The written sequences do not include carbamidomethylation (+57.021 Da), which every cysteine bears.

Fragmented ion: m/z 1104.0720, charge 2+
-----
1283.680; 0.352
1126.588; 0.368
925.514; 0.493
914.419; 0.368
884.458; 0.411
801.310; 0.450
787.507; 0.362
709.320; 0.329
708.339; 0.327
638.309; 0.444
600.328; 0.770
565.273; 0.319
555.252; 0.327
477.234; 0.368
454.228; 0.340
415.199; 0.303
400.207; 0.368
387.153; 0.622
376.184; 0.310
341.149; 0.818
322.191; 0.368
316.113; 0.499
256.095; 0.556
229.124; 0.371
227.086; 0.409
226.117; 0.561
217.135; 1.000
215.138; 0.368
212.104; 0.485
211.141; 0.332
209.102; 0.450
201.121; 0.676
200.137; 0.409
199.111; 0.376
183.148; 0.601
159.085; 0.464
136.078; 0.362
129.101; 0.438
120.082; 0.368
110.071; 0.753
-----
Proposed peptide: DAEALHALSDFIPNLPQDLK
Probability: 60%
Lower-ranked matches: none in contention
Neutral mass: 2206.129 Da
Labelled peaks: {"600.328": "y5+", "110.071": "immonium H", "387.153": "b4+", "316.113": "b3+", "129.101": "y1-H2O+", "120.082": "immonium F", "708.339": "b7+"}

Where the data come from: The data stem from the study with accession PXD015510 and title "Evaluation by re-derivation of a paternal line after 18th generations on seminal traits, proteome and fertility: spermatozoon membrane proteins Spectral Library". Sample origin: Oryctolagus cuniculus cuniculus. Conditions of this sample: strain: paternal line R; material: spermatozoa. Protein cleavage by trypsin. MS instrument: TripleTOF 5600.